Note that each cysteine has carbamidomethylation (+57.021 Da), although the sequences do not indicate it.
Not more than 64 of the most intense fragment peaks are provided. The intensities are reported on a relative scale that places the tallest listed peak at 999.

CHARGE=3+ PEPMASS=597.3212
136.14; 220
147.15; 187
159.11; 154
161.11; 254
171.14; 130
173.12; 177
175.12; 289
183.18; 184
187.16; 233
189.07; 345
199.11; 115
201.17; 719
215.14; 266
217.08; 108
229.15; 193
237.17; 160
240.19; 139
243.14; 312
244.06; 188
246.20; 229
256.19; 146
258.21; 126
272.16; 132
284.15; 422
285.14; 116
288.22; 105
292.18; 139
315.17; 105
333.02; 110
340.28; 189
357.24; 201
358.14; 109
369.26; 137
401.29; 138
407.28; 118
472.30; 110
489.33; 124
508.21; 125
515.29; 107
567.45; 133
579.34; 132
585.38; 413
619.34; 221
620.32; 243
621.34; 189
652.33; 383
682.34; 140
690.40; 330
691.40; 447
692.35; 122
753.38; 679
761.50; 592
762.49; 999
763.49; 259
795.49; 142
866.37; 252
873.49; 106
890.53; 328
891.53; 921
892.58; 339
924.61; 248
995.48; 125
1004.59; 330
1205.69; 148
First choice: DLEKVPIEITYQDVK
How sure: 0.99
PTMs: none
Chemical formula: C81H132N18O27
Share of listed intensity explained: 28%
Backbone bonds with an ion: 10 of 14
From protein: Acetyl-CoA carboxylase (AB1Y20_014521, A0AB34IBJ9)
Location: 634-648
Measured neutral mass: 1788.942 Da
Assignments: 201.17 (a2), 753.38 (y6), 585.38 (b5), 652.33 (y5), 866.37 (y7), 924.61 (b8), 246.20 (y2), 136.14 (immonium Y), 229.15 (b2), 147.15 (y1), 1205.69 (y10), 795.49 (b7), 682.34 (b6), 995.48 (y8), 489.33 (y4), 472.30 (y4-NH3)

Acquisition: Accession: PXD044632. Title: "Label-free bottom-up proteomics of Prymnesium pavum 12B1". The sample is from Prymnesium parvum. Experimental condition: strain: 12B1; material: lyophilized cell pellet; extract: tryptic peptides (urea/SDS lysate). Digestion of the proteins employed trypsin. Measured on Orbitrap Fusion (HCD). Fragments were measured at unit resolution, so match them within 0.5 m/z.